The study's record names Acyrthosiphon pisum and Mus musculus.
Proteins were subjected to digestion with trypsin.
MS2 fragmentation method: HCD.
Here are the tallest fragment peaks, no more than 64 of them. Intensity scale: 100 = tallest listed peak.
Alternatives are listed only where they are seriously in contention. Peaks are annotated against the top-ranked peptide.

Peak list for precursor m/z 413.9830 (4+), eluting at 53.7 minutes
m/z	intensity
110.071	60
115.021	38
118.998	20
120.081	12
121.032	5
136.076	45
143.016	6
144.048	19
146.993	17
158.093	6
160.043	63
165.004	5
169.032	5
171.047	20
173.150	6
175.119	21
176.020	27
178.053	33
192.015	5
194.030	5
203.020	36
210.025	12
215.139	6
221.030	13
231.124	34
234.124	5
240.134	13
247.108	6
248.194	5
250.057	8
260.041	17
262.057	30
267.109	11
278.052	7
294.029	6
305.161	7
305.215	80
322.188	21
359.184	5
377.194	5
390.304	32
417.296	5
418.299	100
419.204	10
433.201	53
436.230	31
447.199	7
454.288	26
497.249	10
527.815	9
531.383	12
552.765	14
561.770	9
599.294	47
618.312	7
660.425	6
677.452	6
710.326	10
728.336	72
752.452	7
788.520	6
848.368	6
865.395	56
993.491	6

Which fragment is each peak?
* 110.071 = imm. H
* 120.081 = imm. F
* 136.076 = imm. Y
* 158.093 = y1-NH3
* 175.119 = y1
* 305.161 = y2-NH3
* 305.215 = cleaved tag
* 322.188 = y2
* 419.204 = y3-NH3
* 433.201 = y6^2
* 436.230 = y3
* 454.288 = b5-H2O^2
* 527.815 = b6^2
* 599.294 = y4
* 710.326 = y5-H2O
* 728.336 = y5
* 788.520 = b4
* 848.368 = y6-NH3
* 865.395 = y6

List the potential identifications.
LLEK[TMTpro]HEYNFR
Assignment confidence: firm, 99%